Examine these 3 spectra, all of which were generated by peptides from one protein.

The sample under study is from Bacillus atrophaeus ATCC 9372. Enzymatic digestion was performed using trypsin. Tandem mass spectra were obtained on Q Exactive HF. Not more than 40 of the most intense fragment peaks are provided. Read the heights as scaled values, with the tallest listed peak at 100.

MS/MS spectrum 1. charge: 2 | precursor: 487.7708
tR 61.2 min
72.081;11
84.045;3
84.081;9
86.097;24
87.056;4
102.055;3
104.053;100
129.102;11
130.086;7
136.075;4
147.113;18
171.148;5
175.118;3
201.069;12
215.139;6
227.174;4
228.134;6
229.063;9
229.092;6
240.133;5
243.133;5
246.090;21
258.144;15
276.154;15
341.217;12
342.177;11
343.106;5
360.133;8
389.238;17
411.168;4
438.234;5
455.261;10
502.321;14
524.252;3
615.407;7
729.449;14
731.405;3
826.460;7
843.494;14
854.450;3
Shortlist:
1) MNNLLIEK 99%
Peak annotations:
72.081;11 <?>
84.045;3 <immonium E-H2O>
84.081;9 <immonium K-NH3>
86.097;24 <immonium L/I>
87.056;4 <immonium N>
102.055;3 <immonium E>
104.053;100 <immonium M>
129.102;11 <y1-H2O>
130.086;7 <y1-NH3>
136.075;4 <?>
147.113;18 <y1>
171.148;5 <?>
175.118;3 <?>
201.069;12 <?>
215.139;6 <int IE-CO>
227.174;4 <int LL>
228.134;6 <int NL>
229.063;9 <b2-NH3>
229.092;6 <int NN>
240.133;5 <?>
243.133;5 <int IE>
246.090;21 <b2>
258.144;15 <y2-H2O>
276.154;15 <y2>
341.217;12 <int NLL>
342.177;11 <int NNL>
343.106;5 <b3-NH3>
360.133;8 <b3>
389.238;17 <y3>
411.168;4 <?>
438.234;5 <?>
455.261;10 <int NNLL>
502.321;14 <y4>
524.252;3 <?>
615.407;7 <y5>
729.449;14 <y6>
731.405;3 <?>
826.460;7 <y7-NH3>
843.494;14 <y7>
854.450;3 <?>

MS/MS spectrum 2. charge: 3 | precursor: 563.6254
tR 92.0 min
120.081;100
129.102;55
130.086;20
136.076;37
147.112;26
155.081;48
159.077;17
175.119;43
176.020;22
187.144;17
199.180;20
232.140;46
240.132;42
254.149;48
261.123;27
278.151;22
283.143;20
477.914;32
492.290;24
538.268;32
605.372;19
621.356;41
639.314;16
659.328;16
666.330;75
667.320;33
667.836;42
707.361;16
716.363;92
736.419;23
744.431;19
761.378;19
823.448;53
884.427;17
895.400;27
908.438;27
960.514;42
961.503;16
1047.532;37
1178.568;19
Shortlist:
1) ASVPGVMSHSMIFAVR 99%
Peak annotations:
120.081;100 <immonium F>
129.102;55 <?>
130.086;20 <?>
136.076;37 <?>
147.112;26 <?>
155.081;48 <int PG>
159.077;17 <b2>
175.119;43 <y1>
176.020;22 <?>
187.144;17 <?>
199.180;20 <?>
232.140;46 <?>
240.132;42 <b3-H2O>
254.149;48 <int VPG>
261.123;27 <?>
278.151;22 <?>
283.143;20 <?>
477.914;32 <y13+++>
492.290;24 <y4>
538.268;32 <?>
605.372;19 <y5>
621.356;41 <?>
639.314;16 <?>
659.328;16 <y12-NH3++>
666.330;75 <?>
667.320;33 <?>
667.836;42 <y12++>
707.361;16 <y13-H2O++>
716.363;92 <y13++>
736.419;23 <y6>
744.431;19 <?>
761.378;19 <?>
823.448;53 <y7>
884.427;17 <?>
895.400;27 <?>
908.438;27 <?>
960.514;42 <y8>
961.503;16 <?>
1047.532;37 <y9>
1178.568;19 <y10>

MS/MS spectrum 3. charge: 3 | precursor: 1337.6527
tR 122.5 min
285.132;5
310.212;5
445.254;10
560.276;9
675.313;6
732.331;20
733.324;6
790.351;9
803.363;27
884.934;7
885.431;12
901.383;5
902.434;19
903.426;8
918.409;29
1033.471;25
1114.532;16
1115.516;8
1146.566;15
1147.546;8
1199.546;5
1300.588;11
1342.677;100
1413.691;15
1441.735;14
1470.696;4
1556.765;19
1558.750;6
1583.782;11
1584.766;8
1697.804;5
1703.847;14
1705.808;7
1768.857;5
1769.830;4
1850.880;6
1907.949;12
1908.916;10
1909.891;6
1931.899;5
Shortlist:
1) HFYINDQPVGELGLNAYTAGFFDVPVIMVAGDDQAAR 99%
Peak annotations:
285.132;5 <b2>
310.212;5 <int PVI>
445.254;10 <y4>
560.276;9 <y5>
675.313;6 <b5>
732.331;20 <y7>
733.324;6 <?>
790.351;9 <b6>
803.363;27 <y8>
884.934;7 <b16++>
885.431;12 <b16++ M+1>
901.383;5 <b7-NH3>
902.434;19 <y9>
903.426;8 <?>
918.409;29 <b7>
1033.471;25 <y10>
1114.532;16 <b9>
1115.516;8 <?>
1146.566;15 <y11>
1147.546;8 <?>
1199.546;5 <?>
1300.588;11 <b11>
1342.677;100 <y13>
1413.691;15 <b12>
1441.735;14 <y14>
1470.696;4 <b13>
1556.765;19 <y15>
1558.750;6 <?>
1583.782;11 <b14>
1584.766;8 <?>
1697.804;5 <b15>
1703.847;14 <y16>
1705.808;7 <?>
1768.857;5 <b16>
1769.830;4 <?>
1850.880;6 <y17>
1907.949;12 <y18>
1908.916;10 <?>
1909.891;6 <b36-H2O++>
1931.899;5 <b17>

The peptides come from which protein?
D-alanyl-aminopeptidase (BATR1942_04145, A0ABM5LVK0).

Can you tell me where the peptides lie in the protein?
MNNLLIEK (63-70), ASVPGVMSHSMIFAVR (107-122), HFYINDQPVGELGLNAYTAGFFDVPVIMVAGDDQAAR (123-159).

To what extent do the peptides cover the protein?
The protein has 274 residues and they cover 61 of them (22%).